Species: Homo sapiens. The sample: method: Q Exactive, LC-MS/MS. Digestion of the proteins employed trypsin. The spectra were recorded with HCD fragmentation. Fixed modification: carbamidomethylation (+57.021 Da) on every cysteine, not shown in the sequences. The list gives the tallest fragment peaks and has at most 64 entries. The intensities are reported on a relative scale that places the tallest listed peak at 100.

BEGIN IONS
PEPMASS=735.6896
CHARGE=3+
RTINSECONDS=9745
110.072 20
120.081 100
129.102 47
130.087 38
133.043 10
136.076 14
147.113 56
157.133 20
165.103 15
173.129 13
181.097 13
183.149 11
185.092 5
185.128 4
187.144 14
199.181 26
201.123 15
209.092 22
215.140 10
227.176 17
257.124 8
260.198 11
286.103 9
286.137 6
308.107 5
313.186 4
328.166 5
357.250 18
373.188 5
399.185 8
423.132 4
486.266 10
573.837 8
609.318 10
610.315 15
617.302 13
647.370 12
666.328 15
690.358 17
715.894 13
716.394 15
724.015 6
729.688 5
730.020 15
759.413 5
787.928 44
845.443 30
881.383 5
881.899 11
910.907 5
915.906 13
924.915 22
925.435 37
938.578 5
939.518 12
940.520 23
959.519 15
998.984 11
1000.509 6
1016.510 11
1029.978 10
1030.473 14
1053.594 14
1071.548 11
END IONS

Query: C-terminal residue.
K = lysine.

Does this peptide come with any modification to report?
Yes. On the peptide: cyclisation to pyroglutamate on the N-terminus.

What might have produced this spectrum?
* (pyro)-QPFCDGSHFFQRTGLSPLK: 99%

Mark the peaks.
110.072 (immonium H), 120.081 (immonium F), 129.102 (y1-H2O), 130.087 (y1-NH3), 133.043 (immonium C(cam)), 147.113 (y1), 173.129 (internal-LS-CO), 181.097 (a2), 185.092 (internal-SP), 201.123 (internal-LS), 209.092 (b2), 260.198 (y2), 308.107 (internal-FC), 328.166 (a3), 357.250 (y3), 423.132 (internal-FCD), 573.837 (y10++), 617.302 (y16+++), 647.370 (y11++), 666.328 (y17+++), 715.894 (y12++), 716.394 (y12++ M+1), 729.688 (precursor-H2O+++), 730.020 (precursor-NH3+++), 759.413 (y13++), 787.928 (y14++), 845.443 (y15++), 881.383 (b15++), 915.906 (b16-H2O++), 924.915 (b16++), 998.984 (y17++), 1029.978 (b18++), 1030.473 (b18++ M+1)